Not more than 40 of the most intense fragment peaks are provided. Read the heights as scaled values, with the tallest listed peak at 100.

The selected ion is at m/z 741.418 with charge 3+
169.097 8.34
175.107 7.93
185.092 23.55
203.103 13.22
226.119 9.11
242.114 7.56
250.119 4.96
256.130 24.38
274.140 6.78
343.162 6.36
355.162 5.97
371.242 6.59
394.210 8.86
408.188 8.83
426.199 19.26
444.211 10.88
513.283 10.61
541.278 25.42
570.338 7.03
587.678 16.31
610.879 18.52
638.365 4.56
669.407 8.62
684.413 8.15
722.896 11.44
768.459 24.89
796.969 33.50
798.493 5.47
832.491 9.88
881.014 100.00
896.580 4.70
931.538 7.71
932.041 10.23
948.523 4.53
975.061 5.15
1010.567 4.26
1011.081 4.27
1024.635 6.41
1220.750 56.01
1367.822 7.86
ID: TTASTPAGPAFPVQVKVAQPVR 99%
PTMs: none; Chemical formula: C100H164N28O29; Calculated monoisotopic mass: 2221.2219 Da; Share of listed intensity explained: 81%; Cleavages seen: 13 of 21; Protein: Thyroid receptor-interacting protein 6 (TRIP6, Q15654); Position in protein: 158-179; Protein's organism: Homo sapiens; Neutral mass: 2221.232 Da
Interpreted peaks: 371.242 y3, 570.338 y5, 669.407 y6, 1024.635 y9, 1220.750 y11, 610.879 y11^2, 1367.822 y12, 684.413 y12^2, 768.459 y14^2, 796.969 y15^2, 832.491 y16^2, 881.014 y17^2, 931.538 y18^2, 975.061 y19^2, 1010.567 y20^2, 203.103 b2, 274.140 b3, 185.092 b2-H2O, 256.130 b3-H2O, 343.162 b4-H2O, 444.211 b5-H2O, 175.107 a2, 169.097 internal-PA, 226.119 internal-QP, 394.210 internal-PAGPA, 541.278 internal-PAGPAF, 932.041 y18^2 isotope

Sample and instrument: Sampled organism(s): Homo sapiens. Conditions of this sample: material: glioblastoma cell line cells. The method of fragmentation was HCD.